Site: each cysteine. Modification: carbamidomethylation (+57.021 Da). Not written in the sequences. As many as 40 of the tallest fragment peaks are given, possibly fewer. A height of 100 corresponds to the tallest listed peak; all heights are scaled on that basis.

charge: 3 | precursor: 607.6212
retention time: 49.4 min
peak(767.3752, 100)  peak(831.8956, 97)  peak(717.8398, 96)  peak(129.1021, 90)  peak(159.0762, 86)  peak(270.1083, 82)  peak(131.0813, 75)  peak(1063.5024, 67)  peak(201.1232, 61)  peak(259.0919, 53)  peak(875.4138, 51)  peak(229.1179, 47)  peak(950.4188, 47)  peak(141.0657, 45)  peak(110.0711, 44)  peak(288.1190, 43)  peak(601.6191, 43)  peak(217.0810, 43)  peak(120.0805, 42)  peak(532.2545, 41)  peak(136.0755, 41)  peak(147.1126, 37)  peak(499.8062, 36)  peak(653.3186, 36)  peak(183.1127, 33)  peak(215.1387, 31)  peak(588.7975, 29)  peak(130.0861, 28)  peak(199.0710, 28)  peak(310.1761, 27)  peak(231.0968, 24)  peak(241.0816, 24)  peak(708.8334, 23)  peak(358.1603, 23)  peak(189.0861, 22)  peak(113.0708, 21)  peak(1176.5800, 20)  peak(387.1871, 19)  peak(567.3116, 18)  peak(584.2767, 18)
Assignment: ASEVEEILD[Dehydrated]GNDEKYK
Conf.: weak, 45%
Other possibilities: ASEVEEILDGND[Dehydrated]EKYK, weak, 45%
These differ only in where the modification sits.
Source protein: SWI/SNF-related matrix-associated actin-dependent regulator of chromatin subfamily B member 1 (SMARCB1, Q12824)
Fragment annotation, assuming the first: 129.1021 [y1-18]; 130.0861 [y1-17]; 131.0813 [a2]; 136.0755 [Imm-Y]; 141.0657 [b2-18]; 147.1126 [y1]; 159.0762 [b2]; 189.0861 [internal-SE-28]; 199.0710 [internal-SE-18]; 201.1232 [internal-EV-28]; 217.0810 [internal-SE]; 229.1179 [internal-EV]; 231.0968 [internal-EE-28]; 241.0816 [internal-EE-18]; 259.0919 [internal-EE]; 270.1083 [b3-18]; 288.1190 [b3]; 310.1761 [y2]; 358.1603 [internal-EVE]; 387.1871 [b4]; 532.2545 [y9^2]; 567.3116 [y4]; 588.7975 [y10^2]; 601.6191 [precursor-18^3]; 653.3186 [y11^2]; 708.8334 [y12-18^2]; 717.8398 [y12^2]; 767.3752 [y13^2]; 831.8956 [y14^2]; 875.4138 [y15^2]; 950.4188 [y8]; 1063.5024 [y9]; 1176.5800 [y10]

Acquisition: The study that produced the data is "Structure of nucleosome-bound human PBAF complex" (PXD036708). Sample source (organism): Homo sapiens. Sample conditions: strain: Expi293F; material: purified recombinant PBAF complex bound to acetylated nucleosome; treatment: DSS cross-linking with ADP-BeF3. The proteins were cleaved with trypsin. Fragment spectra were generated by HCD and measured on Q Exactive.